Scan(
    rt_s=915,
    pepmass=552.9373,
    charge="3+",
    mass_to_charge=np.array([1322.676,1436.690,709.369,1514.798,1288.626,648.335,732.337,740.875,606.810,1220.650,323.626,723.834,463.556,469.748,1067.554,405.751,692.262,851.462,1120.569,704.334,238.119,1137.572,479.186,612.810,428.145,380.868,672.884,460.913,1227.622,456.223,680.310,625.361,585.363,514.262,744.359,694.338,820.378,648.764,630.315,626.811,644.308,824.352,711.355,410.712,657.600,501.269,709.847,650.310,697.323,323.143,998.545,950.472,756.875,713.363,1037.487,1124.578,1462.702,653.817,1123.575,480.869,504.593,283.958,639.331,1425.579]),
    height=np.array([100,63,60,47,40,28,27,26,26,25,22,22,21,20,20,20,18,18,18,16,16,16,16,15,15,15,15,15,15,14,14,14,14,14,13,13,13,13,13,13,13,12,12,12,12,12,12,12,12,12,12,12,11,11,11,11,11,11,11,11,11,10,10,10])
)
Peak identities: b8-NH3++ at 410.712, b4 at 456.223, b9++ at 469.748, b7 at 709.369, b15++ at 740.875, y9 at 820.378, b11 at 1123.575, b11 isotope at 1124.578, b13 at 1322.676, b15-H2O at 1462.702
Proposed peptide: GQNRPGVQTQGQATGSA (favoured, 65%)
Precursor neutral mass: 1655.790 Da

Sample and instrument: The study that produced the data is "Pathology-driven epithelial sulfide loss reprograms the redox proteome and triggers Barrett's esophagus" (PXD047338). Sample species: Homo sapiens. Experimental condition: material: esophageal biopsy. Enzymatic digestion was performed using trypsin. These spectra were measured on timsTOF Pro 2.